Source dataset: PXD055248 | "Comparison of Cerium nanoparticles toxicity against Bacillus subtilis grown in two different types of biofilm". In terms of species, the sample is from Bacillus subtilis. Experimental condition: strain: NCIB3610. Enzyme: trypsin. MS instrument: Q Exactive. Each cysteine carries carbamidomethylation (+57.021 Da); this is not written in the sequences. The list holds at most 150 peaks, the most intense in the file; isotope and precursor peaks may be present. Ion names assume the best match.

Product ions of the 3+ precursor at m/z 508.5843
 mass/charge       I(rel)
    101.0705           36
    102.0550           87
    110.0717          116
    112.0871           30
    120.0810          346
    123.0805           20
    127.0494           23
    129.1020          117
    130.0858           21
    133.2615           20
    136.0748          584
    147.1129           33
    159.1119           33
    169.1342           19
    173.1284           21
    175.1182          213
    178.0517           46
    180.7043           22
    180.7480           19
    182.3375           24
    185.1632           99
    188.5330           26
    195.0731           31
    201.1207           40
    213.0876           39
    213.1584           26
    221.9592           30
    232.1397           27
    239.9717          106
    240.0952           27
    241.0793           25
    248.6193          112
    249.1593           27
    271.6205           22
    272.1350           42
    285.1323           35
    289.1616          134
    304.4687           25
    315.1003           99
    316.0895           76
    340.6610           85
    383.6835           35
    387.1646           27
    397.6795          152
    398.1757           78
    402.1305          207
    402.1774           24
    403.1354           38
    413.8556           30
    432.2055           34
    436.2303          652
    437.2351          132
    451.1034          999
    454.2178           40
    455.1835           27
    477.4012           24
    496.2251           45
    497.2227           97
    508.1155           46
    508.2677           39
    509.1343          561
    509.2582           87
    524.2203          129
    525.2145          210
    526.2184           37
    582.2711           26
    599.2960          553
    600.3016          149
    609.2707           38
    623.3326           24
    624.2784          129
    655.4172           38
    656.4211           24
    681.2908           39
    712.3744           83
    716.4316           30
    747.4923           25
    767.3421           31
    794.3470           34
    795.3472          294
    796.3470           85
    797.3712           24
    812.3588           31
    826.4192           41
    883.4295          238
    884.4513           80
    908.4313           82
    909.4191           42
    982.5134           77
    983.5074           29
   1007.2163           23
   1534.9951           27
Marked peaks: 175.1182: y1 | 289.1616: y2 | 436.2303: y3 | 599.2960: y4 | 712.3744: y5 | 826.4192: y6 | 883.4295: y7 | 982.5134: y8 | 271.6205: b4^2+ | 812.3588: b7 | 272.1350: y2-NH3 | 582.2711: y4-NH3 | 240.0952: b2-H2O | 241.0793: b2-NH3 | 387.1646: b3-H2O | 524.2203: b4-H2O | 525.2145: b4-NH3 | 624.2784: b5-NH3 | 681.2908: b6-NH3 | 340.6610: b6-H2O^2+ | 794.3470: b7-H2O | 795.3472: b7-NH3 | 397.6795: b7-H2O^2+ | 398.1757: b7-NH3^2+ | 908.4313: b8-NH3 | 454.2178: b8-H2O^2+ | 101.0705: a1 | 285.1323: int. FH | 102.0550: immonium E | 110.0717: immonium H | 112.0871: immonium R-NH3 | 120.0810: immonium F | 136.0748: immonium Y | 437.2351: y3 13C | 526.2184: b4-NH3 13C | 600.3016: y4 13C | 796.3470: b7-NH3 13C
Sequences that fit:
1. QEFHVGNLYFNR, probability 0.99
Mods: none
Formula: C70H98N20O19
Error: -0.4 ppm
Cleavages seen: 8 of 11
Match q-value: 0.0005
Order taken from the database: Q1-H4